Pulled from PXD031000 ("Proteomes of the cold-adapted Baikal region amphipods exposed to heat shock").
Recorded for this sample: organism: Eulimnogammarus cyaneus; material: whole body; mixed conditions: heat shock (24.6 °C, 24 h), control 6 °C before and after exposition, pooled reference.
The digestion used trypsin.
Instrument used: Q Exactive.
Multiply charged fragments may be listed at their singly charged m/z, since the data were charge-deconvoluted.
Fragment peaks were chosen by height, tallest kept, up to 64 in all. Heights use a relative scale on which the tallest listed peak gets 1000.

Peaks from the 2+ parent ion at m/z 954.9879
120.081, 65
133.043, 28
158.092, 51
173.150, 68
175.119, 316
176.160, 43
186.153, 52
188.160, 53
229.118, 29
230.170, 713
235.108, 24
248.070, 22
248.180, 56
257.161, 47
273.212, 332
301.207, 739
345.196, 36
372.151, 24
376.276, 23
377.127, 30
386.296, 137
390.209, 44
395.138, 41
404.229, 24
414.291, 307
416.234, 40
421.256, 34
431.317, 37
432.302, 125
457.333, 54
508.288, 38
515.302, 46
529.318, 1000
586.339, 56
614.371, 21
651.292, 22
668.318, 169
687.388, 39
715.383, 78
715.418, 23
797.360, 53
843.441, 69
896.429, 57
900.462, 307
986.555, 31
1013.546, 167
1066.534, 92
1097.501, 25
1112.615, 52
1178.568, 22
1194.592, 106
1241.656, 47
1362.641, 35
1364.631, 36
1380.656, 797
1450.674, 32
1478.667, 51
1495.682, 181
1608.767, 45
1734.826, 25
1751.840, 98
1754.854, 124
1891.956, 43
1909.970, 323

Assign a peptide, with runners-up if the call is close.
1. (+229.16)-ALN(+0.98)GEQGIVEC(+57.02)SFVR (0.99)

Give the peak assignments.
F immonium = 120.081; C(cam) immonium = 133.043; y1-NH3 = 158.092; y1 = 175.119; int LN(+0.98) = 229.118; whole tag = 230.170; int SF = 235.108; int C(+57.02)S = 248.070; y2-NH3 = 257.161; a1 = 273.212; b1 = 301.207; int GEQG = 372.151; int C(+57.02)SF-H2O = 377.127; a2 = 386.296; int C(+57.02)SF = 395.138; y3-NH3 = 404.229; b2 = 414.291; y3 = 421.256; y4 = 508.288; b3 = 529.318; b4 = 586.339; y5-NH3 = 651.292; y5 = 668.318; a5 = 687.388; b5 = 715.383; y6 = 797.360; b6 = 843.441; y7 = 896.429; b7 = 900.462; b8 = 1013.546; y9 = 1066.534; b9 = 1112.615; y10 = 1194.592; b10 = 1241.656; y12-H2O = 1362.641; y12 = 1380.656; y13-NH3 = 1478.667; y13 = 1495.682; y14 = 1608.767

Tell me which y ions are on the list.
y1, y3, y4, y5, y6, y7, y9, y10, y12, y13 and y14.

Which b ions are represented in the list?
b1, b2, b3, b4, b5, b6, b7, b8, b9 and b10.

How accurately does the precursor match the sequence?
The error is -0.1 ppm, given a calculated m/z of 954.9880.